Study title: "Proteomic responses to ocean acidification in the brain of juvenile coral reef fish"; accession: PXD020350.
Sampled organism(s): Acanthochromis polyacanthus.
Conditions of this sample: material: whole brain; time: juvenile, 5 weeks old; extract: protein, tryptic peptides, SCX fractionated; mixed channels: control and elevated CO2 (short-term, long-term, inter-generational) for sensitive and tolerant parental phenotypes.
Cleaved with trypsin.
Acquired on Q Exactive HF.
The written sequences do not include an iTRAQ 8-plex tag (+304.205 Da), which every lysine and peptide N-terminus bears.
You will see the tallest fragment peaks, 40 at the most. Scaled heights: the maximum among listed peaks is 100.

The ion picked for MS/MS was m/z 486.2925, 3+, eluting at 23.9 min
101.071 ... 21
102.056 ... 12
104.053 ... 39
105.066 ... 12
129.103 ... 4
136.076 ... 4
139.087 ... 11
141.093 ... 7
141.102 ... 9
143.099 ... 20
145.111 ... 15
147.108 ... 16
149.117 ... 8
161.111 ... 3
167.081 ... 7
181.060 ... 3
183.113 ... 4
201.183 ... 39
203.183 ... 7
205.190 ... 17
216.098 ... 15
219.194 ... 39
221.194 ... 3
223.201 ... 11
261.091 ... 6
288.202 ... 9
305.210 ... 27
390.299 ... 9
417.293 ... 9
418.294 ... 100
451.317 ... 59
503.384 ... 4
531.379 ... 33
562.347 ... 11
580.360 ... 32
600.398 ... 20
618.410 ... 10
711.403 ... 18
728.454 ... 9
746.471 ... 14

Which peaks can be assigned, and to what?
101.071 immonium Q, 102.056 immonium E, 104.053 immonium M, 216.098 internal-SQ, 261.091 internal-ME, 305.210 tag ion, 390.299 a_1, 418.294 b_1, 451.317 y_1, 503.384 a_2, 531.379 b_2, 562.347 y_2-H2O, 580.360 y_2, 600.398 b_3-H2O, 618.410 b_3, 711.403 y_3, 728.454 b_4-H2O, 746.471 b_4

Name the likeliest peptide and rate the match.
ILSQMEK
Chance of being right: 99%

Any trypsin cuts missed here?
It has none.